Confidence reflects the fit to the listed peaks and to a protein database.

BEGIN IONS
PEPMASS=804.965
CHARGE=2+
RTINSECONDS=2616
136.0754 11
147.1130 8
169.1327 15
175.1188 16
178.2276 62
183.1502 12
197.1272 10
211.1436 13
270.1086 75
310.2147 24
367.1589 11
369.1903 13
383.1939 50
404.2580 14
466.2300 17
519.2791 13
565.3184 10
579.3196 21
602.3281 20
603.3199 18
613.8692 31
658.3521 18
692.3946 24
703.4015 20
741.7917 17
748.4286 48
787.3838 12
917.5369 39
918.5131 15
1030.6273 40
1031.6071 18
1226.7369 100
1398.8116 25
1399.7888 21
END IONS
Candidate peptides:
- LPGDPVLITALDKEK [99%]
Chemical formula: C73H125N17O23
Explained intensity: 70%
Cleavages seen: 9 of 14
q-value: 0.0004
From protein: Uncharacterized protein (I4F81_002242, A0ACC3BPU9)
Residues: 234-248
Neutral mass: 1607.915 Da
What each peak is:
y1 +K	147.1130
y3 +KE	404.2580
y4 +D	519.2791
y6 +AL	703.4015
y8 +IT	917.5369
y9 +L	1030.6273
y11 +PV	1226.7369
y11++	613.8692
y13 +GD	1398.8116
y14++ +P	748.4286
b2 +LP	211.1436
b4 +GD	383.1939
b6 +PV	579.3196
b7 +L	692.3946
a2	183.1502
PV-CO internal	169.1327
PV internal	197.1272
PGD internal	270.1086
PVL internal	310.2147
PGDPV internal	466.2300

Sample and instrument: Sample: Pyropia haitanensis. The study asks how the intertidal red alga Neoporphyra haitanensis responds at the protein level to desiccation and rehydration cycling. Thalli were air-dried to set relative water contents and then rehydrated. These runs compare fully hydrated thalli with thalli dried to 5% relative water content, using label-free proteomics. Recorded for this sample: material: thalli; treatment: desiccation to 5% relative water content. Proteins were cut into peptides with trypsin. Fragmentation was carried out by HCD, with Orbitrap Fusion Lumos as the instrument.